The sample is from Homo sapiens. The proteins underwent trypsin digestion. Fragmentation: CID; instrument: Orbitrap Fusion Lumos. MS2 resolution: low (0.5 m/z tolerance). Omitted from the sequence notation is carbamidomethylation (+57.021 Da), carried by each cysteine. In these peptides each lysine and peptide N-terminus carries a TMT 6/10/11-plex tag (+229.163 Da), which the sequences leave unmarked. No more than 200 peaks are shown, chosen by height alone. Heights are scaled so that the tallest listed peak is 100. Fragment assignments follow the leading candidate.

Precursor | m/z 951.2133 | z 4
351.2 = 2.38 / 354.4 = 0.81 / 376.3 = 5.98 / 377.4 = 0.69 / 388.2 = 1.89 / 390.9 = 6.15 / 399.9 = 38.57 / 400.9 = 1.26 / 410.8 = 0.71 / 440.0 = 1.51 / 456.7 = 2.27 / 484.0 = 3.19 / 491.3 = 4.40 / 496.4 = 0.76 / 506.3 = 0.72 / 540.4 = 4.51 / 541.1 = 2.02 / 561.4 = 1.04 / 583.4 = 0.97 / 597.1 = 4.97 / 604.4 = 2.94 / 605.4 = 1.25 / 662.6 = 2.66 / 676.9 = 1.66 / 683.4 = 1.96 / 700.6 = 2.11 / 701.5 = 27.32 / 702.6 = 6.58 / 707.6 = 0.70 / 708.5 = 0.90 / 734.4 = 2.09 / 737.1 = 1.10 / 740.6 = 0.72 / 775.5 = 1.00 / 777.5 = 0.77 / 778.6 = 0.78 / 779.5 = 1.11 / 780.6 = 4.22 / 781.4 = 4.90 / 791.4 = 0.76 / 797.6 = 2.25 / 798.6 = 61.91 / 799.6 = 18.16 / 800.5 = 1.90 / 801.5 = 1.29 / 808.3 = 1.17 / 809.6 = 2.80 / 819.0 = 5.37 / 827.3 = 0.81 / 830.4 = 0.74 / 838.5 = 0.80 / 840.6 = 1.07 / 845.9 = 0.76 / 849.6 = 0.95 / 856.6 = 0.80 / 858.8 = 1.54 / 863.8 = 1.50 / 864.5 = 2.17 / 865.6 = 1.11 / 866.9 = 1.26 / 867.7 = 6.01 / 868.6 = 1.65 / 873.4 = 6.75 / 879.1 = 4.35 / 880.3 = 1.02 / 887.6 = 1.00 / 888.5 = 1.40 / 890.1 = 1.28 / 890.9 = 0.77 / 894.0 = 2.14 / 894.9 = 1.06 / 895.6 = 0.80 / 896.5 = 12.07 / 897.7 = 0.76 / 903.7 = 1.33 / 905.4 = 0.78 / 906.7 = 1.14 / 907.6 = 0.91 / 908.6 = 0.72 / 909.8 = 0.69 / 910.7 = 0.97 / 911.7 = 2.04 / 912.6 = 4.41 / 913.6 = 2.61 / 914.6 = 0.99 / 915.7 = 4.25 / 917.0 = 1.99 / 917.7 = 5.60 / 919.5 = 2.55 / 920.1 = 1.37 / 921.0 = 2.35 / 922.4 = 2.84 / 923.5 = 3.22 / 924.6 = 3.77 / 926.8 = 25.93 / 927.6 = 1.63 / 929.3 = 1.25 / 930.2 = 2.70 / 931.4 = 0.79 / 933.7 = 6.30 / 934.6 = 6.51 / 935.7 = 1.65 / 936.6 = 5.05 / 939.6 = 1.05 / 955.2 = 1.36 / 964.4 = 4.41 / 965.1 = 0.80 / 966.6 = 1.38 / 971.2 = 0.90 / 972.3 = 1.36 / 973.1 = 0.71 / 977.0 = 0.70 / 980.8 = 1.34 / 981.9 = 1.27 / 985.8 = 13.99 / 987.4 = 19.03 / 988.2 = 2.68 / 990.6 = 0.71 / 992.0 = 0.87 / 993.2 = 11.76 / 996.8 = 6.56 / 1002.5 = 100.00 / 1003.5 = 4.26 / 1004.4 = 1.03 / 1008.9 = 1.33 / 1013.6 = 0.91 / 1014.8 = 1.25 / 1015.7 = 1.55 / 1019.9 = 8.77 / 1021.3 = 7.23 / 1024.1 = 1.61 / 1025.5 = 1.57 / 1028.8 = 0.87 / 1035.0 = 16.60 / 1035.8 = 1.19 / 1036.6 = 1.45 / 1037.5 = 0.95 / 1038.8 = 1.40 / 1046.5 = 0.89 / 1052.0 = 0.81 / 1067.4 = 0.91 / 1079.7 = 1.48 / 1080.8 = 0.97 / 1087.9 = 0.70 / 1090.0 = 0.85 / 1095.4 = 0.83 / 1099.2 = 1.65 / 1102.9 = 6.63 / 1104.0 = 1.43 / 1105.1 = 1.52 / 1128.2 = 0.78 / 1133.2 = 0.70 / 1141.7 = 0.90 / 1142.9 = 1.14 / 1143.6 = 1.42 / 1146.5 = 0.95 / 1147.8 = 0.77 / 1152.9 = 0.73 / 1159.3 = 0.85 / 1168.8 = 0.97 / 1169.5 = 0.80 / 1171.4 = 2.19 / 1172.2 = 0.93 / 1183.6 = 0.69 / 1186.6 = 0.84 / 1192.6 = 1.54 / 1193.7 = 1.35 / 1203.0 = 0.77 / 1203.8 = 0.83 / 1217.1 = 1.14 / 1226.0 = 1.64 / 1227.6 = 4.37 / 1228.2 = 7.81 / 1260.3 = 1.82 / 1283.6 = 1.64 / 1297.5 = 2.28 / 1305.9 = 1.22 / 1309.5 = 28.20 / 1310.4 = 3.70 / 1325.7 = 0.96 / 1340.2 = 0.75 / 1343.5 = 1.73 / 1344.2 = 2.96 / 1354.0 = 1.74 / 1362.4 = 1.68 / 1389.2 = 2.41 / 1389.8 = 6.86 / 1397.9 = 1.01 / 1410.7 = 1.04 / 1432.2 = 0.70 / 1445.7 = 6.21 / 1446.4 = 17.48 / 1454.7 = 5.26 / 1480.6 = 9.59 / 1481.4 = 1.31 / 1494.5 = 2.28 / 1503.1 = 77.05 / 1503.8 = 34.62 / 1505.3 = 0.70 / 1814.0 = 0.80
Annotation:
376.3 → y1
491.3 → y2
604.4 → y3
701.5 → y4
351.2 → y4²⁺
798.6 → y5
399.9 → y5²⁺
912.6 → y6
456.7 → y6²⁺
540.4 → b7²⁺
597.1 → b8²⁺
734.4 → b10²⁺
879.1 → b12²⁺
985.8 → b14²⁺
1227.6 → b18²⁺
1309.5 → b19²⁺
1389.2 → b20²⁺
1445.7 → b21²⁺
1503.1 → b22²⁺
1002.5 → b22³⁺
780.6 → y5-H2O
926.8 → b20³⁺ or b13-H2O²⁺
377.4 → y1 M+1
605.4 → y3 M+1
702.6 → y4 M+1
799.6 → y5 M+1
913.6 → y6 M+1
Potential peptides:
1. HEPNMQLLCDECNVAYHIYCLNPPLDK [99%]
Modifications: only the fixed ones
Calculated monoisotopic mass: 3800.8189 Da
Precursor mass error: +1.4 ppm
From protein: E3 ubiquitin-protein ligase UHRF2 (UHRF2, Q96PU4)
Position in protein: 354-380
Order taken from the database: H1-L7, C9-D10, E11-C12, N13-V14, A15-I18